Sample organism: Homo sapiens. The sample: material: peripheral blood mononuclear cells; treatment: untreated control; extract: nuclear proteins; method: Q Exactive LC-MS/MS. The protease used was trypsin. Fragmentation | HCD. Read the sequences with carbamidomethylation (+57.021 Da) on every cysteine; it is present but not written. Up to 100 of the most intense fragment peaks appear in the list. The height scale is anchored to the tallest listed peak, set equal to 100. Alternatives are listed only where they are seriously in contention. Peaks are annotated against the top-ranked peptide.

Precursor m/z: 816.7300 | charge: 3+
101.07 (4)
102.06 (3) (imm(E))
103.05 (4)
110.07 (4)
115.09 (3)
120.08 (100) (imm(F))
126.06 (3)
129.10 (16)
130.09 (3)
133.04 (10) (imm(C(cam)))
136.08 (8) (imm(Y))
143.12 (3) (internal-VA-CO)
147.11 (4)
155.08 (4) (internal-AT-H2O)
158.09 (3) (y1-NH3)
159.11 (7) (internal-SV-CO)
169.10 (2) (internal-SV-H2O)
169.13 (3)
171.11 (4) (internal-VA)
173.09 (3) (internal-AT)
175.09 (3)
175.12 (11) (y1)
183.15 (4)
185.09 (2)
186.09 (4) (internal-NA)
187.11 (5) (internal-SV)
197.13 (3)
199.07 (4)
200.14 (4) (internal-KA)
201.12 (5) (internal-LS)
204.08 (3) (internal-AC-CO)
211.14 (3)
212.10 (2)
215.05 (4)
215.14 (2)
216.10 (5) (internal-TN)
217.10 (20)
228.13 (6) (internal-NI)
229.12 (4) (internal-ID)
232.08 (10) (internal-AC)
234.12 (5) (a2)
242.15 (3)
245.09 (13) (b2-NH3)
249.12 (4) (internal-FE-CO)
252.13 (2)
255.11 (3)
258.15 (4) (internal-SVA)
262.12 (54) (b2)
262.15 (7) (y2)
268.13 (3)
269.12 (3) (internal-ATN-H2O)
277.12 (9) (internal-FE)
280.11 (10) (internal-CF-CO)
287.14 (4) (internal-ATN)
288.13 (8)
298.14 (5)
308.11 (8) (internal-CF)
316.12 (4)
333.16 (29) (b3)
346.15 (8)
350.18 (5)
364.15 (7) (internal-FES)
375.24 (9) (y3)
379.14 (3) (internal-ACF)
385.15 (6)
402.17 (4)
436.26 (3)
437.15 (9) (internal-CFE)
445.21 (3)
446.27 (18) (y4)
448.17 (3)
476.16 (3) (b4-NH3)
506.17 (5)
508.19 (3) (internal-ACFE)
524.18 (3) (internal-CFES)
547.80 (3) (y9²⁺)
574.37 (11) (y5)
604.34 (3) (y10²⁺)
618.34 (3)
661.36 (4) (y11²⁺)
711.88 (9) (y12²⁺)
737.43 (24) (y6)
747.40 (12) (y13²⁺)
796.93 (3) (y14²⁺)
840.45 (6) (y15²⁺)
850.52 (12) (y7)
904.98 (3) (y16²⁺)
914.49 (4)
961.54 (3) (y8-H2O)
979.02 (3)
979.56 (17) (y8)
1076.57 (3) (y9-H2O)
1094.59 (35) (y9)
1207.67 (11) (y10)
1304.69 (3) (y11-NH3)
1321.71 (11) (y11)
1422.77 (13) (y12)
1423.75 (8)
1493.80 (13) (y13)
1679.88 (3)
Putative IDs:
- FNACFESVATNIDEIYKALSR (prob. 90%)
Modified residues: only the fixed ones | Elemental formula: C108H166N28O35S | Matched intensity: 77% | Bonds covered: 18 of 20 | Species: Homo sapiens | Observed mass: 2447.168 Da | Order taken from the database: F1-N2, C4-F5